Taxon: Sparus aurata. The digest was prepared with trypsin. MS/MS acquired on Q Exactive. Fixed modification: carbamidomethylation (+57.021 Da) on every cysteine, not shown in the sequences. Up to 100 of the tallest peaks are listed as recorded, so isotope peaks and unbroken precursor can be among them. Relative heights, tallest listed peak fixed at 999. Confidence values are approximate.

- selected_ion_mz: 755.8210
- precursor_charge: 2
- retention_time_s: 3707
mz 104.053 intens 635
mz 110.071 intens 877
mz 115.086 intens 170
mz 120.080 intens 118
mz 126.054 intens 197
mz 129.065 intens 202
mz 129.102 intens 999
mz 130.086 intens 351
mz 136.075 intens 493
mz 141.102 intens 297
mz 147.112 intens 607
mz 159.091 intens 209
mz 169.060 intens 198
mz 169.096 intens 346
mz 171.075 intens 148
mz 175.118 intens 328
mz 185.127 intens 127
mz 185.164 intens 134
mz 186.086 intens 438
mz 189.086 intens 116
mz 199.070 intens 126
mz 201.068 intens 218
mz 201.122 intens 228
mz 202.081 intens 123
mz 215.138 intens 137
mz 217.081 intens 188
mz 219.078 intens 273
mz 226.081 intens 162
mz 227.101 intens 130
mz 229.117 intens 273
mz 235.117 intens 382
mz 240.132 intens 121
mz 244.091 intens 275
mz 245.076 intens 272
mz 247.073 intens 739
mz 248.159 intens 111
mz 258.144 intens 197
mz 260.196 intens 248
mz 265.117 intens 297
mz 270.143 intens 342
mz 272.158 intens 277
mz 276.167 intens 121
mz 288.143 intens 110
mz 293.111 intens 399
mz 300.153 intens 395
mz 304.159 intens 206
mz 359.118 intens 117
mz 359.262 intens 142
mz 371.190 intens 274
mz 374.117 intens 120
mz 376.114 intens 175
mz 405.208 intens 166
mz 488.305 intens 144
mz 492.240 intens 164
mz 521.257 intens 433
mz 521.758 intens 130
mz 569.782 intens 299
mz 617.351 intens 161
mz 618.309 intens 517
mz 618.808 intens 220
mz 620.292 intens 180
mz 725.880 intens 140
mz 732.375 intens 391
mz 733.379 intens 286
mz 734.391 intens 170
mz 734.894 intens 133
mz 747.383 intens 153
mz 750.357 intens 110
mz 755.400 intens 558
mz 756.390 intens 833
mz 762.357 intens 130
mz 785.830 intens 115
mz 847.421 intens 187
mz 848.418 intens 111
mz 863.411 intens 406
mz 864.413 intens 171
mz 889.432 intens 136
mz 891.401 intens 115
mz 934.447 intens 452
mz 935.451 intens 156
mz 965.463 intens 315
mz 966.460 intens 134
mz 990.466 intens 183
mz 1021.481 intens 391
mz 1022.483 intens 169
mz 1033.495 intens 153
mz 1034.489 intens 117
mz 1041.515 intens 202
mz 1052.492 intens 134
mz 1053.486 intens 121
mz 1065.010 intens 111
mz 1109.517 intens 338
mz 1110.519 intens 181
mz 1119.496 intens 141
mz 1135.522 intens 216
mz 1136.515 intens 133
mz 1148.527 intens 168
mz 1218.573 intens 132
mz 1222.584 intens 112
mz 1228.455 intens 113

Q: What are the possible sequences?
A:
1. MDENSAMDEEVIK (confidence 0.99)

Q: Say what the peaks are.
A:
129.102	y1-H2O
247.073	b2
104.053	imm(M)
147.112	y1
934.447	y8
863.411	y7
1021.481	y9
732.375	y6
130.086	y1-NH3
733.379	y6 isotope
219.078	a2
260.196	y2
1135.522	y10
376.114	b3
864.413	y7 isotope
1022.483	y9 isotope
617.351	y5
935.451	y8 isotope
488.305	y4
359.262	y3
374.117	int DEE
359.118	int DEN

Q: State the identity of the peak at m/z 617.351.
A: Identity of m/z 617.351: y5 - the last 5 residues (EEVIK), charge 1+.